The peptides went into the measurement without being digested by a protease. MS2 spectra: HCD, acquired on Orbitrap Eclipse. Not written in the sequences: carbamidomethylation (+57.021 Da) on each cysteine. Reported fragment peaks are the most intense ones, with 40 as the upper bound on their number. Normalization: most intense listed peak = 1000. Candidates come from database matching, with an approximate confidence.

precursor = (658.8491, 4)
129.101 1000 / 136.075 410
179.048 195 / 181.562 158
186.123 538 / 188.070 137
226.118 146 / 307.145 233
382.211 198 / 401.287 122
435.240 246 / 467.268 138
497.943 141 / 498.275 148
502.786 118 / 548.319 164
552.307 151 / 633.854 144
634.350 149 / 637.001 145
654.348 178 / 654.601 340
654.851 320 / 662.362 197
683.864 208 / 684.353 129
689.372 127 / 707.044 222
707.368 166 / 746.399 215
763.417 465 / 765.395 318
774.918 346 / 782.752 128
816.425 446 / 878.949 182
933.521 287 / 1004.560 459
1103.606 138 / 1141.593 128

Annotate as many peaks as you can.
{"immonium Y": 136.075, "y1": 179.048, "b2": 186.123, "PQ internal": 226.118, "y2": 307.145, "y6++": 382.211, "y3": 435.240, "y8++": 467.268, "y13+++": 497.943, "y13+++ iso1": 498.275, "y9++": 502.786, "y4": 548.319, "y10++": 552.307, "y11++": 633.854, "prec-H2O++++": 654.348, "prec-NH3++++": 654.601, "prec-NH3++++ iso1": 654.851, "y5": 662.362, "b12++": 683.864, "y12-NH3++": 689.372, "y13++": 746.399, "y6": 763.417, "b13++": 765.395, "y14++": 774.918, "y20+++": 782.752, "y21+++": 816.425, "b16++": 878.949, "y8": 933.521, "y9": 1004.560, "y10": 1103.606, "b10": 1141.593}

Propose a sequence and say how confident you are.
GKTTYEKYLGPQYVAGITNLKKC
P(correct): 99%